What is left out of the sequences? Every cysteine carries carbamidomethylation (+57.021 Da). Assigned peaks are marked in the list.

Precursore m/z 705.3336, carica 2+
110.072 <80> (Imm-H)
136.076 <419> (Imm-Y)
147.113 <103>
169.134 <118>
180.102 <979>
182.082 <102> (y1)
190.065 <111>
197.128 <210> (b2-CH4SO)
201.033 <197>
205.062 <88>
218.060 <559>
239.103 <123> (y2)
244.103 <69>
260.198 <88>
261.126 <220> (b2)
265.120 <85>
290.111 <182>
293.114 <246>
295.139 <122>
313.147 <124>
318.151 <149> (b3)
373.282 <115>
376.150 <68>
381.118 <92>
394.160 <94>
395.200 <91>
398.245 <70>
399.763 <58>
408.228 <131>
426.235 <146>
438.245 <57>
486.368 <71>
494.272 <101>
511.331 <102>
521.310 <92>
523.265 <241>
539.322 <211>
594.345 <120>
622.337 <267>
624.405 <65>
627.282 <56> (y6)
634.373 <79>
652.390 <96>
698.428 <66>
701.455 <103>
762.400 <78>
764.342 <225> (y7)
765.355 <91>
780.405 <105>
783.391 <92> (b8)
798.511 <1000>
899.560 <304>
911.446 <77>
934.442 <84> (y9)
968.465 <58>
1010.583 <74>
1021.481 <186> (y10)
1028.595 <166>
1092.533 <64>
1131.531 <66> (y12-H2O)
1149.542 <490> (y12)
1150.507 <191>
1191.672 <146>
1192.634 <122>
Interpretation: LM(ox)GASGIHVGTMGY
Est. probability: 0.99
Mods: oxidation on M2 | Molecular formula: C60H96N16O19S2 | Share of listed intensity explained: 24% | Backbone bonds with an ion: 8 of 13 | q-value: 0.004 | Cleavage: one end was not made by the enzyme

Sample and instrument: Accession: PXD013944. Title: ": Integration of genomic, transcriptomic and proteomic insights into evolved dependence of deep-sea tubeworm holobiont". Sample conditions: organism: Paraescarpia echinospica with endosymbiont; material: trophosome; setting: deep-sea cold seep. Proteins were subjected to digestion with trypsin. Instrument of acquisition: LTQ Orbitrap.